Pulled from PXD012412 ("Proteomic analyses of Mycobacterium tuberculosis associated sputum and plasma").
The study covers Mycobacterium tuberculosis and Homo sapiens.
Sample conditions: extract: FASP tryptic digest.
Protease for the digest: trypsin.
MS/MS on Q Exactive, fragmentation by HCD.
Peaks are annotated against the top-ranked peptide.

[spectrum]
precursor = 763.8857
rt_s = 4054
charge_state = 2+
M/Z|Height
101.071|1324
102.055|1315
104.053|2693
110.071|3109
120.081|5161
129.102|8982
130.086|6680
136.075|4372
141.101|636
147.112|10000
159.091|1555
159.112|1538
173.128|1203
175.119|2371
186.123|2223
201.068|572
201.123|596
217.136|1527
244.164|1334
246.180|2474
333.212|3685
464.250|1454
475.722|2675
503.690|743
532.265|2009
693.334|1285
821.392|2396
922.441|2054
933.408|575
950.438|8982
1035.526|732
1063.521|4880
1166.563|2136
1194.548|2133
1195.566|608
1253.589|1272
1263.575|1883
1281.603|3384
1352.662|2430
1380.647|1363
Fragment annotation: 101.071 -> immonium Q, 102.055 -> immonium E, 104.053 -> immonium M, 129.102 -> y(1)-18, 130.086 -> y(1)-17, 136.075 -> immonium Y, 147.112 -> y(1), 217.136 -> a(2), 246.180 -> y(2), 333.212 -> y(3), 464.250 -> y(4), 475.722 -> b(7)^2, 532.265 -> b(8)^2, 693.334 -> b(5), 821.392 -> b(6), 922.441 -> a(7), 933.408 -> b(7)-17, 950.438 -> b(7), 1035.526 -> a(8), 1063.521 -> b(8), 1166.563 -> a(9), 1194.548 -> b(9), 1253.589 -> a(10), 1263.575 -> b(10)-18, 1281.603 -> b(10), 1352.662 -> a(11), 1380.647 -> b(11)
Likeliest peptide: MLREYQELMSVK - 99%
Calculated monoisotopic mass: 1525.7633 Da
Error: -4.2 ppm
Explained intensity: 80%
Bonds covered: 7 of 11
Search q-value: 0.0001
Measured neutral mass: 1525.757 Da
Order not shown by the fragments: M1-Y5